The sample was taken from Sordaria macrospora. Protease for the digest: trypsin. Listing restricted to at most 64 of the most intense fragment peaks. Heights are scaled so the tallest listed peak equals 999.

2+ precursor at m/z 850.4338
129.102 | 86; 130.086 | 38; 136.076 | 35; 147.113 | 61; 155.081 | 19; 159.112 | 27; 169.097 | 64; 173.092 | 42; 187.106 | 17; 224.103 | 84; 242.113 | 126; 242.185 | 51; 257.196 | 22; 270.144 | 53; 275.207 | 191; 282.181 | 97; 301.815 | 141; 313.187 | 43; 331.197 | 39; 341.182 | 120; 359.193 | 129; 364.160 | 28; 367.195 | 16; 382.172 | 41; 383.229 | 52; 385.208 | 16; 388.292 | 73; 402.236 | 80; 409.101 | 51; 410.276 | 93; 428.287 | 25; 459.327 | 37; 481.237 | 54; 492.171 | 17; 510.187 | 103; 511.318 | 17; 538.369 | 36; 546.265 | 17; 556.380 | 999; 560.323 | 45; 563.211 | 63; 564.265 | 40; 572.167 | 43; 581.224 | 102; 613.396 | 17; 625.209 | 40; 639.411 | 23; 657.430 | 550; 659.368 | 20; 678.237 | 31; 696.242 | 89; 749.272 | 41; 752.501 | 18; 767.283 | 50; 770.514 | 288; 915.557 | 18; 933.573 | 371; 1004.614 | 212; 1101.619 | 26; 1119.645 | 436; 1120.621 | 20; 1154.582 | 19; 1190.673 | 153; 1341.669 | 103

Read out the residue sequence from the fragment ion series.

The precursor m/z of 850.4338 at charge 2+ translates to a neutral mass of 1698.853 Da.

y ladder as read from the C-terminus, with water plus a proton (19.018) as the base:
y1 147.113: +128.095 = K
y2 275.207: +128.094 = K
y3 388.292: +113.085 = L/I
y4 459.327: +71.035 = A
y5 556.380: +97.053 = P
y6 657.430: +101.050 = T
y7 770.514: +113.084 = L/I
y8 933.573: +163.059 = Y
y9 1004.614: +71.041 = A
y10 1119.645: +115.031 = D
y11 1190.673: +71.028 = A
y12 1341.669: +150.996 = C(+47.98)
Subtract the last y ion from the whole peptide (MH+): 358.19 = a gap (residues unknown)

b-ion ladder, read starting at the N-terminus, from a single proton (1.007):
b2 173.092: +172.085 = possibly A + T (order not shown)
b4 359.193: +186.101 = possibly S + V (order not shown)
b5 510.187: +150.994 = C(+47.98)
b6 581.224: +71.037 = A
b7 696.242: +115.018 = D
b8 767.283: +71.041 = A

Reading, N- to C-terminus: (172.085 Da)(186.101 Da)C(+47.98)ADAYLTPALKK (unresolved stretches are given as masses). L stands for leucine or isoleucine, which have the same mass.

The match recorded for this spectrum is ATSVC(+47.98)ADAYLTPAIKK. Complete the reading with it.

- AT: calculated 172.085, observed 172.085
- SV: calculated 186.100, observed 186.101
The whole peptide comes to 1698.850 Da, against 1698.853 measured.

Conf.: very likely
Matched peaks:
m/z 129.102: y1-H2O
m/z 130.086: y1-NH3
m/z 136.076: immonium Y
m/z 147.113: y1
m/z 155.081: b2-H2O
m/z 159.112: int. SV-CO
m/z 169.097: int. PA
m/z 173.092: b2
m/z 187.106: int. SV
m/z 242.113: b3-H2O
m/z 242.185: int. IK
m/z 257.196: y2-H2O
m/z 270.144: int. TPA
m/z 275.207: y2
m/z 282.181: int. PAI
m/z 331.197: a4
m/z 341.182: b4-H2O
m/z 359.193: b4
m/z 383.229: int. LTPA
m/z 388.292: y3
m/z 409.101: int. C(+47.98)ADA
m/z 410.276: int. PAIK
m/z 459.327: y4
m/z 492.171: b5-H2O
m/z 510.187: b5
m/z 556.380: y5
m/z 560.323: y10++
m/z 563.211: b6-H2O
m/z 581.224: b6
m/z 639.411: y6-H2O
m/z 657.430: y6
m/z 678.237: b7-H2O
m/z 696.242: b7
m/z 749.272: b8-H2O
m/z 752.501: y7-H2O
m/z 767.283: b8
m/z 770.514: y7
m/z 915.557: y8-H2O
m/z 933.573: y8
m/z 1004.614: y9
m/z 1101.619: y10-H2O
m/z 1119.645: y10
m/z 1190.673: y11
m/z 1341.669: y12